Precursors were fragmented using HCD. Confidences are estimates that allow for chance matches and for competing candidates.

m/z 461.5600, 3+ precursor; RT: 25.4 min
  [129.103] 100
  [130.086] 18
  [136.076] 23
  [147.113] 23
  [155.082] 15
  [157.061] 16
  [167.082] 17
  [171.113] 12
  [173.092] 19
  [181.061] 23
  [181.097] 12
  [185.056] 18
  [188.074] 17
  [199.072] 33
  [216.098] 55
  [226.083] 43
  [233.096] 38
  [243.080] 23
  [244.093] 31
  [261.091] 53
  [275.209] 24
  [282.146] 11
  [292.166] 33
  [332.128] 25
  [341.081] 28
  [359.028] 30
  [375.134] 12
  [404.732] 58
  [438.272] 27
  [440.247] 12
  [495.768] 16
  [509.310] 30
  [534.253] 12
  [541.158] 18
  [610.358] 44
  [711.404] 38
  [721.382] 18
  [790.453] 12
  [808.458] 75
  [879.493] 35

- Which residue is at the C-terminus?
  Lysine (K).

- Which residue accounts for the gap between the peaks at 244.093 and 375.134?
  The gap is 131.041, which matches methionine (M), residue mass 131.040.

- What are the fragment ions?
  147.113 = y1, 275.209 = y2, 438.272 = y3, 509.310 = y4, 610.358 = y5, 711.404 = y6, 808.458 = y7, 404.732 = y7++, 879.493 = y8, 440.247 = y8++, 244.093 = b2, 375.134 = b3, 129.103 = y1-H2O, 130.086 = y1-NH3, 790.453 = y7-H2O, 495.768 = y9-H2O++, 226.083 = b2-H2O, 216.098 = a2, 155.082 = int TA-H2O, 173.092 = int TA, 233.096 = int EM-CO, 243.080 = int EM-H2O, 261.091 = int EM, 292.166 = int YK, 332.128 = int MEA, 534.253 = int PTTAY, 136.076 = Imm-Y

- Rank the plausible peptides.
  NEMEAPTTAYKK
Est. probability: 99%
Not ruled out: nothing close

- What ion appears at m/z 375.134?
  What appears at m/z 375.134 is b3, namely the first 3 residues (NEM), charge 1+.

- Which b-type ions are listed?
  b2 and b3.

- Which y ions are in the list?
  y1, y2, y3, y4, y5, y6, y7 and y8.